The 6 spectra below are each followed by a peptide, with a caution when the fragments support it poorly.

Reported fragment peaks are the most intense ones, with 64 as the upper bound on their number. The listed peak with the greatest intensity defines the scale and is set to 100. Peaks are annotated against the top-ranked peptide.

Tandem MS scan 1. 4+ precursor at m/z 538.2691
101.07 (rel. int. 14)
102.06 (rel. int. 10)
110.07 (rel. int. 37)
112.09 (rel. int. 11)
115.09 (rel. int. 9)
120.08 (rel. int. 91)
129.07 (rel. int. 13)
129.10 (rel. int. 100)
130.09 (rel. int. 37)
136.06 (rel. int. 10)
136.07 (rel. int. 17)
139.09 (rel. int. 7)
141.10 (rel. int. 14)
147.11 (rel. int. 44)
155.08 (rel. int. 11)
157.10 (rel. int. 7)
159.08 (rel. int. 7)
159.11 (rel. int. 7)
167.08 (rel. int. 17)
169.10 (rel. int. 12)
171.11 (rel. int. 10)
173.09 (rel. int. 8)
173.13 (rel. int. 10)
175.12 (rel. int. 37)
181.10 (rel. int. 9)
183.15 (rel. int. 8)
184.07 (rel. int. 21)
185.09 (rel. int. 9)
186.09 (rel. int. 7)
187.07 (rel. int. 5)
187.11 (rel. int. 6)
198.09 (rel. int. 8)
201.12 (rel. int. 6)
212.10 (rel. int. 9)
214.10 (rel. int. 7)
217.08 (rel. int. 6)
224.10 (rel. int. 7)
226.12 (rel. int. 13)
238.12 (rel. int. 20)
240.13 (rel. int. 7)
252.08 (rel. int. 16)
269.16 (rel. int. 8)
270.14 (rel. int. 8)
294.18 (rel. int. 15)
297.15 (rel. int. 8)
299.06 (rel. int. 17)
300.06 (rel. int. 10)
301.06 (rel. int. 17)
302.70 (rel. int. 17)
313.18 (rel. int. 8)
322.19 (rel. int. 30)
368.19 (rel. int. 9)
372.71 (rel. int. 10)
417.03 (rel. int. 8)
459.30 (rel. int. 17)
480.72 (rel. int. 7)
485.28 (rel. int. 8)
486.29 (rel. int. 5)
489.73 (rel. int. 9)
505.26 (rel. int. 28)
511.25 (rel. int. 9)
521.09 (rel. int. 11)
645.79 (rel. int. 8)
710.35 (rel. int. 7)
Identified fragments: 147.11 y1 +K | 459.30 y4 +PSK | 129.07 b2 +AG | 129.10 y1-H2O | 130.09 y1-NH3 | 198.09 b3-H3PO4 | 297.15 b4-H3PO4 | 368.19 b5-H3PO4 | 101.07 a2
Potential peptides:
#1 AGS(+79.97)VAPGTPTTADADGKLPSKK picked at isotope +1, 0.20
#2 AGSVAPGT(+79.97)PTTADADGKLPSKK picked at isotope +1, 0.15
Too few site-determining ions to place the modification firmly.

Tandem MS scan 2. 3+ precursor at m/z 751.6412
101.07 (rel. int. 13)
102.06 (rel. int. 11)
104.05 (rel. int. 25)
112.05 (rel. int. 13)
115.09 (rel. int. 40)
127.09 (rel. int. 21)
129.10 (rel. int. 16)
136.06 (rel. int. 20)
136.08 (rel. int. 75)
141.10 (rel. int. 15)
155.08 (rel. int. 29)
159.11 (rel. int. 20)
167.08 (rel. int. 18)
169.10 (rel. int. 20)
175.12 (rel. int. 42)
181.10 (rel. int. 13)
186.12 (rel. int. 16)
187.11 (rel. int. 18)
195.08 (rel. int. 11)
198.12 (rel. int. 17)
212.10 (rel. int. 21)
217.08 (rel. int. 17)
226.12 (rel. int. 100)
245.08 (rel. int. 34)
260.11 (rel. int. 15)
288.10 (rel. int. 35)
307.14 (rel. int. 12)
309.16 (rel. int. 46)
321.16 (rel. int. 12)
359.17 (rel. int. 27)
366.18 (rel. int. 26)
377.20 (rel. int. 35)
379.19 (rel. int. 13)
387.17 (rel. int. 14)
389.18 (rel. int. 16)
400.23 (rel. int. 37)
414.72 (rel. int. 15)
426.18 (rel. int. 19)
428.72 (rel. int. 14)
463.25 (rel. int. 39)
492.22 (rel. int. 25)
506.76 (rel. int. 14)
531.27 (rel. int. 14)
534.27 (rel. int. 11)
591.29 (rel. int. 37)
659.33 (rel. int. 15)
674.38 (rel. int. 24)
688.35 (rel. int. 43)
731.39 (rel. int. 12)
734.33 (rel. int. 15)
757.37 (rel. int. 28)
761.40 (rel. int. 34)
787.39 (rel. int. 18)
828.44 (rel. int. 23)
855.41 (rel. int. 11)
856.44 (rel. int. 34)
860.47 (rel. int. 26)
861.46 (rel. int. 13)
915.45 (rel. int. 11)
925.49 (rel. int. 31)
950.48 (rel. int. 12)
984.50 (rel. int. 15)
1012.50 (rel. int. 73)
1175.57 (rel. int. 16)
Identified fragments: 175.12 y1 +R | 377.20 y3 +MA | 492.22 y4 +D | 591.29 y5 +V | 688.35 y6 +P | 757.37 y7-H3PO4 | 379.19 y7-H3PO4++ | 856.44 y8-H3PO4 | 428.72 y8-H3PO4++ | 984.50 y10-H3PO4 | 101.07 Imm-Q | 104.05 Imm-M | 136.08 Imm-Y
Potential peptides:
#1 GSSSNMYQGGGGSGAVS(+79.97)PVDMAR picked at isotope +1, 0.80

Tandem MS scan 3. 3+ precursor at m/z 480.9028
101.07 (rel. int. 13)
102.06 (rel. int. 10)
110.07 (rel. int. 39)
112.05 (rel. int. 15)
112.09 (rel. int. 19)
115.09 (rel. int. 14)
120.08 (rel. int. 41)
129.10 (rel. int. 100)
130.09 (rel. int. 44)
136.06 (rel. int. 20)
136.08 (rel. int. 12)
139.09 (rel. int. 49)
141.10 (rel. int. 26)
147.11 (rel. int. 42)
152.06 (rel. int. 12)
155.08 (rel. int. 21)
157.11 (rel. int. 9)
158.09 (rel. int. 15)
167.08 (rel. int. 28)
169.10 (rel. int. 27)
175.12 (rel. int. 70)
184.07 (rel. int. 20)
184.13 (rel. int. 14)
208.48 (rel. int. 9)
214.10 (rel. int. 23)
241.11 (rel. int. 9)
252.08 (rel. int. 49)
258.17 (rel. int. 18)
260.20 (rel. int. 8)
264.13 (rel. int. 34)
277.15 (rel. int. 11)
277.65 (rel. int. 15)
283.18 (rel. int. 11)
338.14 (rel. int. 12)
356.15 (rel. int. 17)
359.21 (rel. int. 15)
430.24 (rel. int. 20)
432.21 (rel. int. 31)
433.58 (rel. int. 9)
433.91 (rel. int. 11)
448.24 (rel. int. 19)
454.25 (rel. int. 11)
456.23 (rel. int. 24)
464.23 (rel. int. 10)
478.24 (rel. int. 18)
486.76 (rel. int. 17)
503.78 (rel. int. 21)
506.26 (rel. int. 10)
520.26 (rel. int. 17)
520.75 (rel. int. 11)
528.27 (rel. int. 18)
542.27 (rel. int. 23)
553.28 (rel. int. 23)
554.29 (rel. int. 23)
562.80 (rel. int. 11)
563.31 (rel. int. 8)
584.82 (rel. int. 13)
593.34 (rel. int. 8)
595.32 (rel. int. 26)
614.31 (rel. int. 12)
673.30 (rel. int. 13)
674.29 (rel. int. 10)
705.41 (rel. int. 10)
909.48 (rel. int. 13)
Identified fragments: 147.11 y1 +K | 705.41 y6 | 909.48 y8 +GF | 503.78 y9++ +P | 129.10 y1-H2O | 130.09 y1-NH3 | 167.08 b2-H3PO4 | 264.13 b3-H3PO4 | 112.09 Imm-R-NH3 | 120.08 Imm-F
Potential peptides:
#1 S(+79.97)PPAPGFSFRPAK picked at isotope +2, 0.95
Cleavages seen: 4 of 12

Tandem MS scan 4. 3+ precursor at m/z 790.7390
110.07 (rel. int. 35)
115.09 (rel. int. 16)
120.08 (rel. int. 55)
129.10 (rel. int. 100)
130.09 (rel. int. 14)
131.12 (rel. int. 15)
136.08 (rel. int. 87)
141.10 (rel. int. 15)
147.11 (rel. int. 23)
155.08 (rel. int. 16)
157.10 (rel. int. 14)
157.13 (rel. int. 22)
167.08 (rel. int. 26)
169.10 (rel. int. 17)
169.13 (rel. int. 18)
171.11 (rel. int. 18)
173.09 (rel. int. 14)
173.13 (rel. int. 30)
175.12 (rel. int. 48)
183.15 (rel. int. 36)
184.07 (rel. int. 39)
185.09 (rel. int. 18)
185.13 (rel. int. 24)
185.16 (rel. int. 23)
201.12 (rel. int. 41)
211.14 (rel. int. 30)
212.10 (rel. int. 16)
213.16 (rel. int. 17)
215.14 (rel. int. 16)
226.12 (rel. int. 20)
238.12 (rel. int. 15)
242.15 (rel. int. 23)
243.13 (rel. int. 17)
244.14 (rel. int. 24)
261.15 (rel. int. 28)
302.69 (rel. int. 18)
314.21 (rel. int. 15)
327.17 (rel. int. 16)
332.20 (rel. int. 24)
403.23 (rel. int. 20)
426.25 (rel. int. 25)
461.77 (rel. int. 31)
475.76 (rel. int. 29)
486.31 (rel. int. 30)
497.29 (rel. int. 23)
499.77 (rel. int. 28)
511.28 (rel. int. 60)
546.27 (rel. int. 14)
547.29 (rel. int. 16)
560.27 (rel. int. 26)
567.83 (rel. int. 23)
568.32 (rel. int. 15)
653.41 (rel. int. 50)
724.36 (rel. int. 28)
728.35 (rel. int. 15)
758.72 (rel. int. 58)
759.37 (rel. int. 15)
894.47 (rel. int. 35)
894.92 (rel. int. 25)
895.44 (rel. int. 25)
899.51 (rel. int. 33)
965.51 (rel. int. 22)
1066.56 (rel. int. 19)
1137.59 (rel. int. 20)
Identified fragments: 147.11 y1 +K | 261.15 y2 +N | 332.20 y3 +A | 403.23 y4 +A | 724.36 y7 +GTY | 894.47 y9 +GL | 965.51 y10 +A | 1066.56 y11 +T | 1137.59 y12 +A | 560.27 b12++ | 129.10 y1-H2O | 130.09 y1-NH3 | 475.76 b11-H3PO4++ | 511.28 b12-H3PO4++ | 567.83 b13-H3PO4++ | 212.10 internal GPG | 242.15 internal GLA | 136.08 Imm-Y
Potential peptides:
#1 S(+79.97)RSKGPGGGLAAIATAGLGTYAANK picked at isotope +1, 0.75
#2 SRS(+79.97)KGPGGGLAAIATAGLGTYAANK picked at isotope +1, 0.15
Too few site-determining ions to place the modification firmly.

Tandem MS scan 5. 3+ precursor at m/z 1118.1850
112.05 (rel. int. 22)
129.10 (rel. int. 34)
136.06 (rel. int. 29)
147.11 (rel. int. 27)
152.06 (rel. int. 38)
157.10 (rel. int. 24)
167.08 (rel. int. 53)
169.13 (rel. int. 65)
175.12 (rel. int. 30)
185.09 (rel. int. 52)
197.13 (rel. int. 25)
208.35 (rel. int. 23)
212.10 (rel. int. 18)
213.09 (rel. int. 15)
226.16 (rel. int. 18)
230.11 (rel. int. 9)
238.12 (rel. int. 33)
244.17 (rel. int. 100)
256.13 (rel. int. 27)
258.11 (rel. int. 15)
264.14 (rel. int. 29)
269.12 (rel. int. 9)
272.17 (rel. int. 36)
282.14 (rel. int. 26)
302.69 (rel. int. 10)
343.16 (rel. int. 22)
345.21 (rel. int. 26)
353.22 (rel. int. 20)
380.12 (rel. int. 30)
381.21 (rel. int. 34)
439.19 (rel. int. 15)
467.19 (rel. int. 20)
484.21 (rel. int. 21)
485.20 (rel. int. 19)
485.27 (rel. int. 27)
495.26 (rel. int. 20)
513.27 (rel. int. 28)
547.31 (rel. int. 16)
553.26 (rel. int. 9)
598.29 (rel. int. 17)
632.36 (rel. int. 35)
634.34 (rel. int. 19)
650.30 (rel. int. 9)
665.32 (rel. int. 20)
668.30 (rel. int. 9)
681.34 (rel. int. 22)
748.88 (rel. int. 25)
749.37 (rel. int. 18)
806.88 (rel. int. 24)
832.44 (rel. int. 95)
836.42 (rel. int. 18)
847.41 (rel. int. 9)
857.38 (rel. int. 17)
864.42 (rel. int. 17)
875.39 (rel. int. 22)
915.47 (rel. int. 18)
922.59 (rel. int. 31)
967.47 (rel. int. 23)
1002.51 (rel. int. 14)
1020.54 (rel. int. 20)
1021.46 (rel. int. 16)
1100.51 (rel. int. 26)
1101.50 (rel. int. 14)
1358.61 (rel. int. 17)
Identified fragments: 147.11 y1 +K | 244.17 y2 +P | 345.21 y3 +T | 547.31 y5 +TT | 634.34 y6 +S | 832.44 y8 +PT | 806.88 y16++ | 875.39 b9 | 1358.61 b15 | 129.10 y1-H2O | 226.16 y2-H2O | 915.47 y9-H3PO4 | 1002.51 y10-H3PO4 | 847.41 y17-H2O++ | 598.29 b7-H2O | 857.38 b9-H2O | 212.10 internal SAA-H2O | 230.11 internal SAA | 238.12 internal APS-H2O | 256.13 internal APS | 258.11 internal AGE | 264.14 internal PSP-H2O | 269.12 internal PNG | 282.14 internal PSP | 343.16 internal PSAS | 381.21 internal PSPV | 484.21 internal PNGSGA | 513.27 internal PSASGL
Potential peptides:
#1 LSSAAGEMQPNGSGAPSPVPSASGLST(+79.97)PTSTTTPK picked at isotope +2, 0.80
#2 LSSAAGEMQPNGSGAPSPVPSASGLS(+79.97)TPTSTTTPK picked at isotope +2, 0.10
Too few site-determining ions to place the modification firmly.

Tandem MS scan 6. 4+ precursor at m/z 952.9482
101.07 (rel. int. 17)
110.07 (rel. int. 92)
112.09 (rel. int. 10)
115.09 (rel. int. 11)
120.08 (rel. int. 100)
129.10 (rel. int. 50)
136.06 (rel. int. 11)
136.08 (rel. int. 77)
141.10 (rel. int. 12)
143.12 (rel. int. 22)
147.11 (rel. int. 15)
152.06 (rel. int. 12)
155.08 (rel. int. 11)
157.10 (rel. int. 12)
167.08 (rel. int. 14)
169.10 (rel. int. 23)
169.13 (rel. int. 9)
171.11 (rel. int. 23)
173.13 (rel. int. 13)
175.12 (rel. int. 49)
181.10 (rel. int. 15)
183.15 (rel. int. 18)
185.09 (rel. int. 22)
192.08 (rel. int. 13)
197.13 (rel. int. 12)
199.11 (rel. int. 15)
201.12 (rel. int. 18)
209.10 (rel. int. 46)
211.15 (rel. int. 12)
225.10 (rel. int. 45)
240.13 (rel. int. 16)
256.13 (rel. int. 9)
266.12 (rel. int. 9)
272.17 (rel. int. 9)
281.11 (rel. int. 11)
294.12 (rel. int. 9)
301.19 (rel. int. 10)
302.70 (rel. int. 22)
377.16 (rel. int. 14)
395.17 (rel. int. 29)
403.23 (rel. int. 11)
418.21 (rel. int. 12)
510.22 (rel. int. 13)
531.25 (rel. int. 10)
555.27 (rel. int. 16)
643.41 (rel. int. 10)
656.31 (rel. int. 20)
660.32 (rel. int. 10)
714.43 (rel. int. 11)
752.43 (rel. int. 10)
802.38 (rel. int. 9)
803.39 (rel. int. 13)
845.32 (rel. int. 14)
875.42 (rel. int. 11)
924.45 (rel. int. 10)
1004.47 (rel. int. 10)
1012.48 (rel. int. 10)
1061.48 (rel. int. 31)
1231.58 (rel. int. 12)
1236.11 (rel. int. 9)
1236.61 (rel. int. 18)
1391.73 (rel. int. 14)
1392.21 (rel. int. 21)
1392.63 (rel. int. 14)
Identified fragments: 175.12 y1 +R | 418.21 y3 +NE | 555.27 y4 +H | 656.31 y5 +T | 803.39 y6 +F | 1004.47 y8 +SN | 1061.48 y9 +G | 531.25 y9++ | 1231.58 y11 +GL | 802.38 y15++ | 1236.11 y23++ | 1391.73 y26++ +PTL | 225.10 b2 +HS | 294.12 b3-H2O | 395.17 b4-H3PO4 | 845.32 b8-H2O | 1012.48 b19-H2O++ | 1236.61 b23-H2O++ | 143.12 internal GL-CO | 155.08 internal PG | 157.10 internal PS-CO | 167.08 internal PS-H2O | 171.11 internal GL | 181.10 internal PT-H2O | 183.15 internal LP-CO | 185.09 internal PS | 199.11 internal PT | 211.15 internal LP | 110.07 Imm-H | 112.09 Imm-R-NH3 | 120.08 Imm-F | 136.08 Imm-Y
Potential peptides:
#1 HSST(+79.97)PSVSYPTLPSRPGLPYPSTSGLGSNFTHNER picked at isotope +1, 0.45
#2 HSS(+79.97)TPSVSYPTLPSRPGLPYPSTSGLGSNFTHNER picked at isotope +1, 0.30
#3 HSSTPS(+79.97)VSYPTLPSRPGLPYPSTSGLGSNFTHNER picked at isotope +1, 0.10
Too few site-determining ions to place the modification firmly.

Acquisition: This one is from Neurospora crassa. Digestion of the proteins employed trypsin. Instrument used: Q Exactive.